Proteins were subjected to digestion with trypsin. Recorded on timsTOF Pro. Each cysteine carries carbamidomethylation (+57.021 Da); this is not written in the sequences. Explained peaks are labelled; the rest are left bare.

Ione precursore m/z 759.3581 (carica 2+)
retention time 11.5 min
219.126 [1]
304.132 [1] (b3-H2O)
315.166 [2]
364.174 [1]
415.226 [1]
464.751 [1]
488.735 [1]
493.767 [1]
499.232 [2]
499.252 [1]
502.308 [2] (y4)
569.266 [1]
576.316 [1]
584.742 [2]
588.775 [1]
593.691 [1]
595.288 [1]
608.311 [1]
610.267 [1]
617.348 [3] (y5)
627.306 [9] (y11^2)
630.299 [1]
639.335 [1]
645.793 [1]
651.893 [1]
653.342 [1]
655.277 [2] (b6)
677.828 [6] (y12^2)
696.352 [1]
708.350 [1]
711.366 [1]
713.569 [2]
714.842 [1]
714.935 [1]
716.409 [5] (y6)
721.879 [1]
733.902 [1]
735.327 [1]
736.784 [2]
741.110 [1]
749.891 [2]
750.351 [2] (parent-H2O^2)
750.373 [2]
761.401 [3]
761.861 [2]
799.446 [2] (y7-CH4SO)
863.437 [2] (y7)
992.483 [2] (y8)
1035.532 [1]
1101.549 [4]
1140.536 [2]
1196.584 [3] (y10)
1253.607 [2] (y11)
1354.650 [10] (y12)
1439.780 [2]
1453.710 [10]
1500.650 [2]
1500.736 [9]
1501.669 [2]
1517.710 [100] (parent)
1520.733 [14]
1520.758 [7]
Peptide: YTGGFEM[+15.9949]VDQAKR (confidence 99%)
Formula: C65H100N18O22S | Mass error: +2.4 ppm | Matched intensity: 60% | Bonds covered: 8 of 12 | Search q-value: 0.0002 | Residues whose order the peaks leave open: G4-F5, Q10-R13